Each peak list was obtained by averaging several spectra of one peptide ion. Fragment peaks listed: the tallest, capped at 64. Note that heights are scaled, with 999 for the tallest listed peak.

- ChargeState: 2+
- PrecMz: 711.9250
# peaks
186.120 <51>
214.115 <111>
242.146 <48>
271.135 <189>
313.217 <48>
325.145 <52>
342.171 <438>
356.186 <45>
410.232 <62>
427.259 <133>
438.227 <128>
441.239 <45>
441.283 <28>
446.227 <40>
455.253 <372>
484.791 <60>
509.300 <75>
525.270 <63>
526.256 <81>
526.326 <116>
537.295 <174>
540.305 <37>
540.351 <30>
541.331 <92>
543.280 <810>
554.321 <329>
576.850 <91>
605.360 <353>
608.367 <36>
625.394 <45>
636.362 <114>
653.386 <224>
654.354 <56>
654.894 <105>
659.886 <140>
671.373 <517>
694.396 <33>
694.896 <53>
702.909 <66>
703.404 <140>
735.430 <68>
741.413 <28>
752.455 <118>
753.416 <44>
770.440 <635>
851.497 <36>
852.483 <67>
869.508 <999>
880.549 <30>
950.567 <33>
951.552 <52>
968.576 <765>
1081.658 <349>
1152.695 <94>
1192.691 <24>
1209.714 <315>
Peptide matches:
- NVGALVVVKPGQNK: almost certain
Intensity explained: 92%
Stretches of unproven order: G11-K14
Ion assignments: a2 = 186.120, b2 = 214.115, int GAL = 242.146, b3 = 271.135, b4-NH3 = 325.145, b4 = 342.171, a5 = 427.259, b5-NH3 = 438.227, y4 = 446.227, b5 = 455.253, y9++ = 484.791, b11-NH3++ = 509.300, y5-NH3 = 526.256, a6 = 526.326, b6-NH3 = 537.295, y10++ = 541.331, y5 = 543.280, b6 = 554.321, y11++ = 576.850, y12++ = 605.360, a7 = 625.394, b7-NH3 = 636.362, b7 = 653.386, y13++ = 654.894, y6 = 671.373, parent-H2O++ = 702.909, parent-NH3++ = 703.404, b8-NH3 = 735.430, b8 = 752.455, y7-NH3 = 753.416, y7 = 770.440, y8-NH3 = 852.483, y8 = 869.508, b9 = 880.549, y9-NH3 = 951.552, y9 = 968.576, y10 = 1081.658, y11 = 1152.695, y12-NH3 = 1192.691, y12 = 1209.714

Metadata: Sampled organism(s): Zea mays. Fragmentation = CID.